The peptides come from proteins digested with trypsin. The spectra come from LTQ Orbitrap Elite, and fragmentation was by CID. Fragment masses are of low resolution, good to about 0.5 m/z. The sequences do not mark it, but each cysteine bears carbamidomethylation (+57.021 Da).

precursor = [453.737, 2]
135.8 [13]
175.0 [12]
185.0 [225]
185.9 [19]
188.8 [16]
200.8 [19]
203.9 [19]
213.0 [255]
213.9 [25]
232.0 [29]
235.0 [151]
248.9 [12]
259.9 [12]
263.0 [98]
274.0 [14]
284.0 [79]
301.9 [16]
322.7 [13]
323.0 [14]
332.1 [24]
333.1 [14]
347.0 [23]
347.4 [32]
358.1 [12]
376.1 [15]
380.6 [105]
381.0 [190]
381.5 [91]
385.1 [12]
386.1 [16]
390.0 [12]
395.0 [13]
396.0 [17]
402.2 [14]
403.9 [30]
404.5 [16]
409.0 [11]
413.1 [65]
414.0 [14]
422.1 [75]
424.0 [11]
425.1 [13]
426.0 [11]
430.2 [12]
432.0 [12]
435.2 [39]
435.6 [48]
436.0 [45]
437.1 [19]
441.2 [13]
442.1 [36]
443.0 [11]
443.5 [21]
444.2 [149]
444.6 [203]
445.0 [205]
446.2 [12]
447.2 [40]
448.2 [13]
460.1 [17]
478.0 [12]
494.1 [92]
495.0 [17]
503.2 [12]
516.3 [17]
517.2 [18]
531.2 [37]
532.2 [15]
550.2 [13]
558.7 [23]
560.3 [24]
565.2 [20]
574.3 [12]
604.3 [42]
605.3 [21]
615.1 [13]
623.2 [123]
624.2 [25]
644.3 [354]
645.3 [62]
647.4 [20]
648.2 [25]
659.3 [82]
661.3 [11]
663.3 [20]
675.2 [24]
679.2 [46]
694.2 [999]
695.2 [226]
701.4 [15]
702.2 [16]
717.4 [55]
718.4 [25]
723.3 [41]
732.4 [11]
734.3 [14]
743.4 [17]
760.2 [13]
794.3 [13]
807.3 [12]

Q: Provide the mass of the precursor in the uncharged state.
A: 905.459 Da, from (m/z − 1.00728) × 2.

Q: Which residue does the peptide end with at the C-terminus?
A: R, arginine.

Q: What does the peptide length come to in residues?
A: A total of 8 residues.

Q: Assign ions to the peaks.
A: 232.0 (y2), 347.0 (y3), 494.1 (y4), 623.2 (y5), 694.2 (y6), 213.0 (b2), 284.0 (b3), 413.1 (b4), 560.3 (b5), 675.2 (b6), 185.0 (a2), 444.6 (parent-H2O^2+), 414.0 (b4 13C), 495.0 (y4 13C), 624.2 (y5 13C), 695.2 (y6 13C)

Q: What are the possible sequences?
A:
#1 VIAEFDGR 99%

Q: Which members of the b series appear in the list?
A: b2, b3, b4, b5 and b6.

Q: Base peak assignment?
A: For m/z 694.2, the assignment is y6: the last 6 residues (AEFDGR), charge 1+.